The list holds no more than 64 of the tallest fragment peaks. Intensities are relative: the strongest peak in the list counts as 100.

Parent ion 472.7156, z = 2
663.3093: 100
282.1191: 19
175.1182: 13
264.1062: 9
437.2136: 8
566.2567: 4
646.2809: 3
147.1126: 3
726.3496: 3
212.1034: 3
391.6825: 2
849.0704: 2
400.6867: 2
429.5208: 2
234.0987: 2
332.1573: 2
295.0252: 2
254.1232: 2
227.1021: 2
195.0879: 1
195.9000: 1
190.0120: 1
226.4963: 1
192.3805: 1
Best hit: SGHPEFDR (99%)
Molecular formula: C40H57N13O14 | Theoretical neutral mass: 943.4148 Da | Cleavages seen: 5 of 7 | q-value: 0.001 | Neutral mass: 943.417 Da | Cleavage: one end was not made by the enzyme | Residues whose order the peaks leave open: S1-G2, F6-D7
Peak assignments: 663.3093: y5, 282.1191: b3, 175.1182: y1, 264.1062: b3-H2O, 437.2136: y3, 566.2567: y4, 646.2809: y5-NH3, 391.6825: y6-H2O^2+, 400.6867: y6^2+, 332.1573: y5^2+, 254.1232: a3, 227.1021: int. PE, 195.0879: int. GH

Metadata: Sample species: Arabidopsis thaliana. Protein digestion was performed with trypsin.